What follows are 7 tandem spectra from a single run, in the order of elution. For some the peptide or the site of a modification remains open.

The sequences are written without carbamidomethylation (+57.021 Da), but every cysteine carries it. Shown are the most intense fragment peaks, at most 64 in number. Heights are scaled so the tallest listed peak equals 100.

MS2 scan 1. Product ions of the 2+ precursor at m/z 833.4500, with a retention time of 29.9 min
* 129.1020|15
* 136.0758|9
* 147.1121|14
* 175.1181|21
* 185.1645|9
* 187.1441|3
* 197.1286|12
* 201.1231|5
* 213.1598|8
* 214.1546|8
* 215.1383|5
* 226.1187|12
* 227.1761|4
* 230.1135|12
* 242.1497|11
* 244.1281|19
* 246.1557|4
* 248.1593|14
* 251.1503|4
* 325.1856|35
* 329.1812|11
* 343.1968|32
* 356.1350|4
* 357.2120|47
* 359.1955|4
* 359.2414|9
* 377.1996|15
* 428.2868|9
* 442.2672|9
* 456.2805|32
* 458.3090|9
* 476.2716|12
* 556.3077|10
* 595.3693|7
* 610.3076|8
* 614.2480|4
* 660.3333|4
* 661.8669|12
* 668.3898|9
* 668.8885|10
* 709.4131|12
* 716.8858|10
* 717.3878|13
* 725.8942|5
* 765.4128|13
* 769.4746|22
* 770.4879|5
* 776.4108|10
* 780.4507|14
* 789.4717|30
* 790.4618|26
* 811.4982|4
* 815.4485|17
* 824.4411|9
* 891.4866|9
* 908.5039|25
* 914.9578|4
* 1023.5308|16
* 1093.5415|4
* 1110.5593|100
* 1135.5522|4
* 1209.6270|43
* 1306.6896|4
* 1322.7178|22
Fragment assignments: 175.1181 y1 +R | 246.1557 y2 +A | 359.2414 y3 +L | 458.3090 y4 +V | 595.3693 y5 +H | 709.4131 y6 +N | 780.4507 y7 +A | 908.5039 y8 +Q | 1023.5308 y9 +D | 1110.5593 y10 +S | 1209.6270 y11 +V | 1322.7178 y12 +L | 661.8669 y12++ | 725.8942 y13++ +Q | 776.4108 y14++ +T | 215.1383 b2 +IT | 343.1968 b3 +Q | 456.2805 b4 +L | 1306.6896 b12 | 891.4866 y8-NH3 | 1093.5415 y10-NH3 | 716.8858 y13-H2O++ | 717.3878 y13-NH3++ | 197.1286 b2-H2O | 325.1856 b3-H2O | 187.1441 a2 | 428.2868 a4 | 824.4411 prec-NH3++ | 185.1645 LV-CO internal | 213.1598 LV internal | 214.1546 QL-CO internal | 230.1135 TQ internal | 242.1497 QL internal | 442.2672 TQLV internal
Rank 1: ITQLVSDQANHVLAR selected as M+1
Chance of being right: 0.90
Other candidates: -
Molecular formula: C71H121N23O23
Matched intensity: 60%
Bond coverage: 14 of 14
Protein match: Kinesin-like protein KIF21A (KIF21A, Q7Z4S6)
Neutral mass: 1664.885 Da (M+1 peak)
Order taken from the database: none

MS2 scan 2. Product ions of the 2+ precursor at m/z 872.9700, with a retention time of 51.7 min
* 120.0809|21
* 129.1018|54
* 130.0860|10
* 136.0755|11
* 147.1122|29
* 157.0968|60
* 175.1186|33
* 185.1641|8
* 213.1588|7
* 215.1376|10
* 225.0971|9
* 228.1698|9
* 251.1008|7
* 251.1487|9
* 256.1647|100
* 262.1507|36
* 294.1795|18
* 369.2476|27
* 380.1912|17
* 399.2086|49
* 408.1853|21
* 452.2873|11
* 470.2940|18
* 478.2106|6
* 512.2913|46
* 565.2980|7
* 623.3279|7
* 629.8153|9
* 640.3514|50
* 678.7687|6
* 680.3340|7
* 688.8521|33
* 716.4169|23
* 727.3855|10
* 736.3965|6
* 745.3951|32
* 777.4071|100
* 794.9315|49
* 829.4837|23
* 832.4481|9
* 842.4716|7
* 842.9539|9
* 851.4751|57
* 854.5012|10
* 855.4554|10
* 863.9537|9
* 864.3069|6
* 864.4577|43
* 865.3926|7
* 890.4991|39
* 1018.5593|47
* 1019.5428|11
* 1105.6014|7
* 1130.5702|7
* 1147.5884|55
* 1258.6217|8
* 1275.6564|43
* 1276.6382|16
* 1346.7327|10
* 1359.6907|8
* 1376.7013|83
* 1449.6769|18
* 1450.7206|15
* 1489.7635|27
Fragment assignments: 175.1186 y1 +R | 262.1507 y2 +S | 399.2086 y3 +H | 512.2913 y4 +L | 640.3514 y5 +Q | 777.4071 y6 +H | 890.4991 y7 +L | 1018.5593 y8 +Q | 1147.5884 y9 +E | 1275.6564 y10 +Q | 1376.7013 y11 +T | 688.8521 y11++ | 1489.7635 y12 +L | 745.3951 y12++ | 794.9315 y13++ +V | 157.0968 b1 +[+43.0058]-L | 256.1647 b2 +V | 369.2476 b3 +L | 470.2940 b4 +T | 727.3855 b6 +QE | 855.4554 b7 +Q | 1105.6014 b9 +LH | 1346.7327 b11 +QL | 623.3279 y5-NH3 | 1130.5702 y9-NH3 | 565.2980 y9-H2O++ | 1258.6217 y10-NH3 | 629.8153 y10-NH3++ | 1359.6907 y11-NH3 | 680.3340 y11-NH3++ | 736.3965 y12-H2O++ | 452.2873 b4-H2O | 129.1018 a1 | 228.1698 a2 | 863.9537 prec-H2O++ | 864.4577 prec-NH3++ | 185.1641 VL-CO internal | 213.1588 VL internal | 215.1376 LT internal | 225.0971 HS internal | 251.1487 LH internal
Rank 1: [+43.0058]-LVLTQEQLHQLHSR
Chance of being right: 0.99
Other candidates: -
Molecular formula: C75H125N25O23
Matched intensity: 77%
Bond coverage: 13 of 13
Protein match: Dynactin subunit 1 (DCTN1, Q14203)
Neutral mass: 1743.925 Da
Order taken from the database: none

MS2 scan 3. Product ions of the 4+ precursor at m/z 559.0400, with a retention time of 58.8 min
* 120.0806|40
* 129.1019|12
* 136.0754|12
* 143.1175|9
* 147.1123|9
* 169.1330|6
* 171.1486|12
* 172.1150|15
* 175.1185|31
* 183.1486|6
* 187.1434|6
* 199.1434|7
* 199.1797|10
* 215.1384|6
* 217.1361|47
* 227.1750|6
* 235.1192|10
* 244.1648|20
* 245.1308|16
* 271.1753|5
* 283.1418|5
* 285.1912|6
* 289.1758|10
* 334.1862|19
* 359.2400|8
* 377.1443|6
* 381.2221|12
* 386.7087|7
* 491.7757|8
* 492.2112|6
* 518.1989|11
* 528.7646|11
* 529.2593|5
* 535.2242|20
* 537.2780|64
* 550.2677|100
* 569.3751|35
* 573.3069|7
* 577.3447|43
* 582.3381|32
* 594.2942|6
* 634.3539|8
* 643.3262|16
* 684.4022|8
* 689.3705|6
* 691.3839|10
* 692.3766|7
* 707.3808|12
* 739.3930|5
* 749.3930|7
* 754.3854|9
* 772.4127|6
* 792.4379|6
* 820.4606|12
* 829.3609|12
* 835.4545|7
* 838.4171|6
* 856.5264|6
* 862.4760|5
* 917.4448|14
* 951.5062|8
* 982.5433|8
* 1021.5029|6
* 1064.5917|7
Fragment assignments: 147.1123 y1 +K | 244.1648 y2 +P | 381.2221 y3 +H | 577.3447 y5 +PV | 289.1758 y5++ | 691.3839 y6 +N | 792.4379 y7 +T | 1021.5029 y10 +GGD | 245.1308 b2 +ML | 838.4171 b7 | 951.5062 b8 +L | 1064.5917 b9 +L | 129.1019 y1-H2O | 739.3930 y14-H2O++ | 217.1361 a2 | 334.1862 PVH internal | 377.1443 FGGD internal | 120.0806 immonium F
Rank 1: MLINQHTLLFGGDTNPVHPK selected as M+1
Chance of being right: 0.80
Other candidates: none of these [0.20]
Neutral mass: 2232.131 Da (M+1 peak)

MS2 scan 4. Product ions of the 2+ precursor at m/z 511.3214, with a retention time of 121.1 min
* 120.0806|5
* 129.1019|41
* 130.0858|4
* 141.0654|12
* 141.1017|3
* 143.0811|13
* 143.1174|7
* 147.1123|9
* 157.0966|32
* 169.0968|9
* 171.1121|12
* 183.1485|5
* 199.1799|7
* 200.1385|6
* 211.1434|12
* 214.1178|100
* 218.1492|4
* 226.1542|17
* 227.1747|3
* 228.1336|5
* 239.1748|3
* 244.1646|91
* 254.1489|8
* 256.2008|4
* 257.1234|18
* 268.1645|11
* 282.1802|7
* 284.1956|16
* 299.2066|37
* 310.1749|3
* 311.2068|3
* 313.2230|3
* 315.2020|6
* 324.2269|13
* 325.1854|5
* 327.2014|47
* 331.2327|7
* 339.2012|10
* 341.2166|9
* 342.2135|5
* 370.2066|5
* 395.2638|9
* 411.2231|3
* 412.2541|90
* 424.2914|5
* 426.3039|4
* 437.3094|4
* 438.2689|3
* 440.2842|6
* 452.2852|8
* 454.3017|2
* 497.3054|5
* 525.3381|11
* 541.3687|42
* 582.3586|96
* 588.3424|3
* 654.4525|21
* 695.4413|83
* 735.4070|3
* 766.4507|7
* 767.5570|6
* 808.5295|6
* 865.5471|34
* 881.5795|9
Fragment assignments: 147.1123 y1 +K | 244.1646 y2 +P | 315.2020 y3 +A | 412.2541 y4 +P | 525.3381 y5 +L | 582.3586 y6 +G | 695.4413 y7 +L | 808.5295 y8 +L | 865.5471 y9 +G | 157.0966 b1 +[+43.0058]-L | 214.1178 b2 +G | 327.2014 b3 +L | 440.2842 b4 +L | 497.3054 b5 +G | 130.0858 y1-NH3 | 226.1542 y2-H2O | 129.1019 a1 | 299.2066 a3 | 141.1017 PA-CO internal | 143.1174 GL-CO internal | 169.0968 PA internal | 171.1121 GL internal | 183.1485 LP-CO internal | 199.1799 LL-CO internal | 211.1434 LP internal | 227.1747 LL internal | 268.1645 GLP internal | 282.1802 LPA internal | 284.1956 GLL internal | 339.2012 GLPA internal | 341.2166 GLLG internal
Rank 1: [+43.0058]-LGLLGLPAPK
Chance of being right: 0.99
Other candidates: -
Molecular formula: C48H84N12O12
Matched intensity: 77%
Bond coverage: 9 of 9
Protein match: Cell division cycle 5-like protein (CDC5L, Q99459)
Neutral mass: 1020.628 Da
Order taken from the database: none

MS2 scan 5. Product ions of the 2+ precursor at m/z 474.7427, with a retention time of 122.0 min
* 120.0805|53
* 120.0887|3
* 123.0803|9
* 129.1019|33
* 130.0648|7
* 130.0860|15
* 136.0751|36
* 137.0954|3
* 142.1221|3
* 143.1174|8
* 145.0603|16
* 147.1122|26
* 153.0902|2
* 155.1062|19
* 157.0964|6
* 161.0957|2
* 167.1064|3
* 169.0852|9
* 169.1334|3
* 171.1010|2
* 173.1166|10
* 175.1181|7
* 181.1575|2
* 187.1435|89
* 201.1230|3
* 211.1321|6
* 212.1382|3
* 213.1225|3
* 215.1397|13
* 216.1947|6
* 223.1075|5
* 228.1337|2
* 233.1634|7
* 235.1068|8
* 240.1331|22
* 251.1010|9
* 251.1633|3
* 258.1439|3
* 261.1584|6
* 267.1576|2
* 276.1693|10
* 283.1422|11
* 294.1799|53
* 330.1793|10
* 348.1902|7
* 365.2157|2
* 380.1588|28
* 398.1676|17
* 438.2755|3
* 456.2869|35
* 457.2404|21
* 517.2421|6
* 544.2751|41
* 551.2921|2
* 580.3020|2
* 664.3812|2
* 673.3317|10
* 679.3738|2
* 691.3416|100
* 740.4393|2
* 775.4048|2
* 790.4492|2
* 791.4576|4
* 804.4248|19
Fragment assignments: 147.1122 y1 +K | 294.1799 y2 +F | 457.2404 y3 +Y | 544.2751 y4 +S | 691.3416 y5 +F | 804.4248 y6 +I | 145.0603 b1 +[+43.0058]-T | 258.1439 b2 +I | 129.1019 y1-H2O | 130.0860 y1-NH3 | 276.1693 y2-H2O | 673.3317 y5-H2O | 240.1331 b2-H2O | 223.1075 SY-CO internal | 233.1634 IF-CO internal | 235.1068 FS internal | 251.1010 SY internal | 261.1584 IF internal | 330.1793 IFS-H2O internal | 348.1902 IFS internal | 380.1588 FSY-H2O internal | 398.1676 FSY internal | 120.0805 immonium F | 136.0751 immonium Y
Rank 1: [+43.0058]-TIFSYFK
Chance of being right: 0.99
Other candidates: -
Molecular formula: C47H65N9O12
Matched intensity: 65%
Bond coverage: 6 of 6
Protein match: Probable ATP-dependent RNA helicase DDX41 (DDX41, Q9UJV9)
Neutral mass: 947.471 Da
Order taken from the database: none

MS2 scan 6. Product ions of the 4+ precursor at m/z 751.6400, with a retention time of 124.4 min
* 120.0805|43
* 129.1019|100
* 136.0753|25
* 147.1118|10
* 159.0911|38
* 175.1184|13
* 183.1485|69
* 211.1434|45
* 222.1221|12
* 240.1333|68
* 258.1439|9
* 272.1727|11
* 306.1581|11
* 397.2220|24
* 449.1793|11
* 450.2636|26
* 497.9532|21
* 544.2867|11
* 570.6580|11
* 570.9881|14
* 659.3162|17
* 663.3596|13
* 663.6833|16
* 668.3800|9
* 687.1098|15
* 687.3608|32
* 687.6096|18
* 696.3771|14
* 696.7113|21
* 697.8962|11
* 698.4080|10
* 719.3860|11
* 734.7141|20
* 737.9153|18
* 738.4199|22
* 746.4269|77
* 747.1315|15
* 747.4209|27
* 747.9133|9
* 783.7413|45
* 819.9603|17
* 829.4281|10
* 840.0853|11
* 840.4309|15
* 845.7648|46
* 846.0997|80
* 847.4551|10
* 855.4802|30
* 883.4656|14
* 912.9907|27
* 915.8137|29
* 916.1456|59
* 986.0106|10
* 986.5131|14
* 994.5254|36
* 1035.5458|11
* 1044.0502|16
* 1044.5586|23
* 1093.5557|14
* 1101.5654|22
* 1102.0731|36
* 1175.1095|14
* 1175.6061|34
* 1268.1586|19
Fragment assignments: 175.1184 y1 +R | 272.1727 y2 +P | 450.2636 y7++ | 697.8962 y11++ | 746.4269 y12++ +P | 497.9532 y12+++ | 819.9603 y13++ +F | 855.4802 y14++ +A | 570.6580 y14+++ | 912.9907 y15++ +D | 994.5254 y16++ +Y | 663.3596 y16+++ | 1044.0502 y17++ +V | 696.3771 y17+++ | 1101.5654 y18++ +D | 734.7141 y18+++ | 1175.1095 y19++ +F | 783.7413 y19+++ | 1268.1586 y20++ +W | 845.7648 y20+++ | 883.4656 y21+++ +L | 915.8137 y22+++ +P | 687.1098 y22++++ | 258.1439 b2 +EK | 737.9153 y12-NH3++ | 986.0106 y16-NH3++ | 1035.5458 y17-NH3++ | 240.1333 b2-H2O | 747.1315 prec-NH3++++ | 183.1485 PL-CO internal | 211.1434 PL internal | 397.2220 PLW internal | 449.1793 WFD internal | 544.2867 PLWF internal | 659.3162 PLWFD internal | 120.0805 immonium F | 136.0753 immonium Y | 159.0911 immonium W | 570.9881 y14+++ isotope | 687.3608 y22++++ isotope | 687.6096 y22++++ 2nd isotope | 696.7113 y17+++ isotope | 738.4199 y12-NH3++ isotope | 846.0997 y20+++ isotope | 916.1456 y22+++ isotope | 986.5131 y16-NH3++ isotope | 1044.5586 y17++ isotope | 1102.0731 y18++ isotope | 1175.6061 y19++ isotope
Rank 1: EKPLWFDVYDAFPPLREPVFQRPR selected as M+1
Chance of being right: 0.90
Other candidates: -
Molecular formula: C144H208N36O35
Matched intensity: 83%
Bond coverage: 15 of 23
Protein match: Small ribosomal subunit protein mS23 (MRPS23, Q9Y3D9)
Neutral mass: 3002.531 Da (M+1 peak)
Order taken from the database: E1-K2, P14-E17, P18-R22

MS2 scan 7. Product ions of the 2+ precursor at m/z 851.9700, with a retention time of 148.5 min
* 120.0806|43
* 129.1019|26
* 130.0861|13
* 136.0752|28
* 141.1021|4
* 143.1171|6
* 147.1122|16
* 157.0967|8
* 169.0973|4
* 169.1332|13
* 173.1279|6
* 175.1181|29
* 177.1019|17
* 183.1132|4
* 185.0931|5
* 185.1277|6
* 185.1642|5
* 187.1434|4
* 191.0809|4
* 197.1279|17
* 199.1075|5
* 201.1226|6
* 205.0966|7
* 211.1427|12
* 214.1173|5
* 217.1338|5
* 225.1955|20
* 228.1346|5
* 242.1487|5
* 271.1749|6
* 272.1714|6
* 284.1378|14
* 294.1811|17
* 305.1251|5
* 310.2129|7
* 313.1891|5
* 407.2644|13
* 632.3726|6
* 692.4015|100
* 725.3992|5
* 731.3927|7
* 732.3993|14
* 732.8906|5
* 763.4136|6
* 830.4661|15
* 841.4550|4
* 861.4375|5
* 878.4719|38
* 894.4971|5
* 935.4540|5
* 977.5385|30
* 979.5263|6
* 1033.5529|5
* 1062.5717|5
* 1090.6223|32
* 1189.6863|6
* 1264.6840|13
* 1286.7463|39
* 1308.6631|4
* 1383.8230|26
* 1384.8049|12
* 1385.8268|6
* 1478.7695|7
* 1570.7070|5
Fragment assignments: 175.1181 y1 +R | 731.3927 y6 | 878.4719 y7 +F | 977.5385 y8 +V | 1090.6223 y9 +L | 1189.6863 y10 +V | 1286.7463 y11 +P | 692.4015 y12++ +P | 205.0966 b2 +GF | 725.3992 b7 | 861.4375 y7-NH3 | 177.1019 a2 | 169.1332 PV-CO internal | 173.1279 SI-CO internal | 183.1132 SI-H2O internal | 197.1279 PV internal | 201.1226 SI internal | 228.1346 VQ internal | 294.1811 PPV internal | 310.2129 PVL internal | 407.2644 PPVL internal | 120.0806 immonium F | 732.3993 y6 isotope
Rank 1: GFNPPVLVFVQSIER selected as M+1
Chance of being right: 0.90
Other candidates: -
Molecular formula: C80H124N20O21
Matched intensity: 56%
Bond coverage: 9 of 14
Protein match: Probable ATP-dependent RNA helicase DDX52 (DDX52, Q9Y2R4)
Neutral mass: 1701.925 Da (M+1 peak)
Order taken from the database: G1-F2, V10-E14

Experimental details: Source species: Homo sapiens. The sample was digested using trypsin. Fragmentation method: HCD.